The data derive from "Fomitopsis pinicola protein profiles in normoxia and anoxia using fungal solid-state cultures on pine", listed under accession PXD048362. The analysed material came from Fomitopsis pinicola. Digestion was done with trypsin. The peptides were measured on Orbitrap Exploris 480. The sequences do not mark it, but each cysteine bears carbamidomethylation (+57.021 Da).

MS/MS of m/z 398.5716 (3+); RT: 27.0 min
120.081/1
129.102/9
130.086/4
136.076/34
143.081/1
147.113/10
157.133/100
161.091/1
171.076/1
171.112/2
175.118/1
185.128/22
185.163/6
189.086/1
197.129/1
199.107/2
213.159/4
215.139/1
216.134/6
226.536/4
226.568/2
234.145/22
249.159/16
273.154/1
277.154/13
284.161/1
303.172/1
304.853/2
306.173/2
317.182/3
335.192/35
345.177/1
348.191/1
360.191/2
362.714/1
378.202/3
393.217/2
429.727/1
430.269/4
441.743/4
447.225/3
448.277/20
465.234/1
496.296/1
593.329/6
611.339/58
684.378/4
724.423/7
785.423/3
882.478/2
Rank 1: VLVPTSTHIAR (0.90)
Mods: none | Calculated monoisotopic mass: 1192.6928 Da | Mass error: +0.1 ppm | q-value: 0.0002 | Measured neutral mass: 1192.693 Da | Order taken from the database: V1-L2, S6-T7, H8-A10
Labelled peaks: a2 185.163; y8++ 441.743; b2 213.159; y6 684.378; y7 785.423; y7++ 393.217; y8 882.478; y1 175.118; y4 496.296
Looks chimeric with: ALYLTSK [z=2] - y1 147.113; b2 185.128; y2 234.145; y3 335.192; b3 348.191; y4 448.277; y5 611.339; y6 724.423